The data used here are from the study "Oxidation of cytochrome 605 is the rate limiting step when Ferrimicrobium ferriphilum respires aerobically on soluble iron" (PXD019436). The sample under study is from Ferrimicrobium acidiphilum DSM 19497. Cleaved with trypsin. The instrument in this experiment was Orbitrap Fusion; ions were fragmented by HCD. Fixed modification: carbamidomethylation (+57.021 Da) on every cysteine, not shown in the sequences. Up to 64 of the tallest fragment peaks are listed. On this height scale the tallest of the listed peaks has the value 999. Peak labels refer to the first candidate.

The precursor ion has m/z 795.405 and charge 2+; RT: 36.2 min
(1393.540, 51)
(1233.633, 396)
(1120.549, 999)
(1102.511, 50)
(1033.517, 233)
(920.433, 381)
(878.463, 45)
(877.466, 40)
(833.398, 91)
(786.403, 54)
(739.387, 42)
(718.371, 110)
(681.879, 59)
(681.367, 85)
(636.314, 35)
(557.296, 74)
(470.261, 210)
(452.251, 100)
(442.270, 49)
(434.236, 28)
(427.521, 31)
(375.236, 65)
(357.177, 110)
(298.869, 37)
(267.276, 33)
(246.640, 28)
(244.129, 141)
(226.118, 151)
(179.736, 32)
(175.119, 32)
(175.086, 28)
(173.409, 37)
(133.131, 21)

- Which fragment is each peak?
  175.12: y1, 375.24: y3, 718.37: y6, 833.40: y7, 920.43: y8, 1033.52: y9, 1120.55: y10, 1233.63: y11, 681.37: y12 2+, 357.18: b3, 470.26: b4, 557.30: b5, 452.25: b4-H2O, 786.40: prec-H2O 2+, 244.13: int DK

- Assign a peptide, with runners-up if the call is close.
  #1 [+42.0106]-ADKISLSDVEDSIR, 0.99

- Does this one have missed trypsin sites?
  1, on the C-terminal side of K3.

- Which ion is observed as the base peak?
  The m/z 1120.549 peak is y10, meaning the last 10 residues (SLSDVEDSIR), charge 1+.